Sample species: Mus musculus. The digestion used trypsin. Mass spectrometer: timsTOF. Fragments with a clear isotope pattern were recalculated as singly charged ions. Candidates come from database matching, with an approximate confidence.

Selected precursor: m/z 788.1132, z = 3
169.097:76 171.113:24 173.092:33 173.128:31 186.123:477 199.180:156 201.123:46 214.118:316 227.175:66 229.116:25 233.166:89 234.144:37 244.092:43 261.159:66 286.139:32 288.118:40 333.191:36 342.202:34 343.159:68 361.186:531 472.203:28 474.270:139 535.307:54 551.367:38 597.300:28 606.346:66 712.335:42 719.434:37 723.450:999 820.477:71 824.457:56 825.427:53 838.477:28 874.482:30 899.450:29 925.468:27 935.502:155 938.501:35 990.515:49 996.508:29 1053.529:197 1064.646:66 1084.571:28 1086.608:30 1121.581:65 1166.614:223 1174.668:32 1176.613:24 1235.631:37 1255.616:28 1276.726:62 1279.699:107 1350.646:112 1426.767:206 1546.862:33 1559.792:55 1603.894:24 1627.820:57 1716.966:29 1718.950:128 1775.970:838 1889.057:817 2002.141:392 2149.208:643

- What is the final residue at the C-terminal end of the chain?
  Glycine [G].

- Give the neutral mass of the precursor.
  A neutral mass of 2361.318 Da follows from (m/z − 1.00728) × 3.

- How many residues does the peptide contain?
  The peptide has 22 residues.

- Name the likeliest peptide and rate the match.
  NVFIIGATNRPDIIDPAILRPG (high, 99%)

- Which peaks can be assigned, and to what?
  {"173.092": "y2", "723.450": "y7", "838.477": "y8", "1064.646": "y10", "1276.726": "y12", "1546.862": "y14", "824.457": "y15^2+", "1718.950": "y16", "1775.970": "y17", "1889.057": "y18", "2002.141": "y19", "2149.208": "y20", "214.118": "b2", "361.186": "b3", "474.270": "b4", "1086.608": "b10", "186.123": "a2", "333.191": "a3", "169.097": "int PA", "171.113": "int IG", "199.180": "int II-CO", "201.123": "int DI-CO", "227.175": "int II", "229.116": "int DI", "233.166": "int FI-CO", "261.159": "int FI", "342.202": "int DII", "551.367": "int PAILR"}